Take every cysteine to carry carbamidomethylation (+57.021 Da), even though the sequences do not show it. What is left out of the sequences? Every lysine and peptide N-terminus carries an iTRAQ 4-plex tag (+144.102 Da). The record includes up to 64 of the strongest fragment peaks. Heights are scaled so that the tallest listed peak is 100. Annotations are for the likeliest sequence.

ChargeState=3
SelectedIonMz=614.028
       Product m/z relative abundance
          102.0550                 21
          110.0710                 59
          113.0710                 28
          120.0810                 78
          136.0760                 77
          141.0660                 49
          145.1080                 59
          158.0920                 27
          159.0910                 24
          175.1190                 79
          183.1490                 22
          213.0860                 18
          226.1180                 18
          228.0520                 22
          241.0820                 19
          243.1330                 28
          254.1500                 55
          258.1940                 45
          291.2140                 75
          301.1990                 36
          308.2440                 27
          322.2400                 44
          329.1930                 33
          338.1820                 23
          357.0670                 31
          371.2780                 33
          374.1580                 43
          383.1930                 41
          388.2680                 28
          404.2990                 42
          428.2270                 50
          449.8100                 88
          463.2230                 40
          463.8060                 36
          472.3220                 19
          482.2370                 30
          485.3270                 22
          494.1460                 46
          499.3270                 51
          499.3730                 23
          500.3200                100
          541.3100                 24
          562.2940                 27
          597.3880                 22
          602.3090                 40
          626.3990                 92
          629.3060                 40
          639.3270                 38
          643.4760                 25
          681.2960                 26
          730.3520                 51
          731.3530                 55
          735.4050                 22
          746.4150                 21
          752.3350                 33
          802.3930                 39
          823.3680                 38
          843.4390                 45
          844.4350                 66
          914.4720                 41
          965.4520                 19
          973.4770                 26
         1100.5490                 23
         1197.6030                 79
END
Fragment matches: 175.1190: y1, 482.2370: y4, 629.3060: y5, 730.3520: y6, 843.4390: y7, 914.4720: y8, 1100.5490: y9, 1197.6030: y10, 735.4050: y11^2, 258.1940: b1, 371.2780: b2, 643.4760: b3, 322.2400: b3^2, 463.8060: b5^2, 499.3270: b6^2, 158.0920: y1-17, 597.3880: b8-18^2, 120.0810: Imm-F, 136.0760: Imm-Y, 159.0910: Imm-W, 145.1080: tag ion
Peptide: LLKPWALTFSYGR
Estimated probability: 99%
PTMs: only the fixed ones
Calculated monoisotopic mass: 1839.0651 Da
Bonds covered: 10 of 12
Termini: one end was not made by the enzyme
Order taken from the database: S10-G12

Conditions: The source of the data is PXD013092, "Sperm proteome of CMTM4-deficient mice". Sample source (organism): Mus musculus. Conditions of this sample: material: sperm; itraq mix: Cmtm4 knockout and wild type. Protein cleavage by trypsin. For these measurements the instrument was Q Exactive.